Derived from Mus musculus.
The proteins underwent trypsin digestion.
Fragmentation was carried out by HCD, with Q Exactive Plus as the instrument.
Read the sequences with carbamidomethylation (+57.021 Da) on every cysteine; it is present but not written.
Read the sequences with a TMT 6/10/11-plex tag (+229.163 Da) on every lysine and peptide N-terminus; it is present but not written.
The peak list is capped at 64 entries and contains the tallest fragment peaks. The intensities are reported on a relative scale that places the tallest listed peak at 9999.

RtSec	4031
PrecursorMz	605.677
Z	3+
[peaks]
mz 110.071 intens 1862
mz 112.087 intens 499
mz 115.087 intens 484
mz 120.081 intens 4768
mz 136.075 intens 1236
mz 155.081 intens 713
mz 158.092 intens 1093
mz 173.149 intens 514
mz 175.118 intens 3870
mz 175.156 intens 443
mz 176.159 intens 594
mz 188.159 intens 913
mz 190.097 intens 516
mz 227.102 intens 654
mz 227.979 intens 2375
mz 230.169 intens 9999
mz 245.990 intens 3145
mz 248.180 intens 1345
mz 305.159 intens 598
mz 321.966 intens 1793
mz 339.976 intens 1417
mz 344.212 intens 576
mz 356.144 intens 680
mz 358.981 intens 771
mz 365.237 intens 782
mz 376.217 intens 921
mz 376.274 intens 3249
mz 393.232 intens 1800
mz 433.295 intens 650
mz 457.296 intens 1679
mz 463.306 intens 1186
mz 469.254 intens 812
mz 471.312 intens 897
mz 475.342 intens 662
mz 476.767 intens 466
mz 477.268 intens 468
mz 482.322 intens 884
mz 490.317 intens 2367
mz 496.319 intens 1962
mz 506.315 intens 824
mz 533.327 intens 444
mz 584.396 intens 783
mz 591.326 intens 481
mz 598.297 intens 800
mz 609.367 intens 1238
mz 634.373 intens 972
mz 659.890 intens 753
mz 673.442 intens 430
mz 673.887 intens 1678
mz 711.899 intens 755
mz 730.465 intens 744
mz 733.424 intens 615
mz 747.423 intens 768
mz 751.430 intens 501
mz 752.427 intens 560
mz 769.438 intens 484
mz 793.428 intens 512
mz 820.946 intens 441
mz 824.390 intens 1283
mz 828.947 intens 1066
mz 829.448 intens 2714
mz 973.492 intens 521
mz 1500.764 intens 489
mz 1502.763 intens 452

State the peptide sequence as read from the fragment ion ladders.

A neutral mass of 1814.009 Da follows from the precursor at m/z 605.677 with charge 3+.

y series read C-terminus first; origin at water plus a proton (19.018):
y1 175.118: +156.100 = R
y3 469.254: +294.136 = a mass that would fit F + F
y4 598.297: +129.043 = E
y6 824.390: +226.093 = a gap that could be E + P
Between the last y ion and the whole peptide (MH+): 990.63 = residues left unassigned

Starting from a proton (1.007), the b series reads from the N-terminus:
b1 393.232: +392.225 = Y with the terminal +229.16
b2 506.315: +113.083 = L/I
b3 634.373: +128.058 = Q

Given the precursor mass, the b ion at 634.373 and the y ion at 824.390 break bonds that are 357.26 apart: K(+229.16)

That gives YLQK[gap 226.093]E[gap 294.136]R; these steps do not settle the rest. L stands for leucine or isoleucine, which have the same mass.

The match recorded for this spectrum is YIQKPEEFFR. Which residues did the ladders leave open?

PE accounts for the 226.093 gap (calc. 226.095).
FF accounts for the 294.136 gap (calc. 294.137).
Calculated mass 1814.013 Da; observed 1814.009 Da.

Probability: 99%
Annotation: 112.087 [immonium R-NH3]; 120.081 [immonium F]; 136.075 [immonium Y]; 158.092 [y1-NH3]; 175.118 [y1]; 230.169 [whole tag]; 305.159 [y2-NH3]; 356.144 [internal PEE]; 365.237 [a1]; 393.232 [b1]; 469.254 [y3]; 496.319 [b4++]; 506.315 [b2]; 591.326 [y7++]; 598.297 [y4]; 609.367 [b6++]; 634.373 [b3]; 673.887 [b7++]; 711.899 [y9++]; 747.423 [b8++]; 824.390 [y6]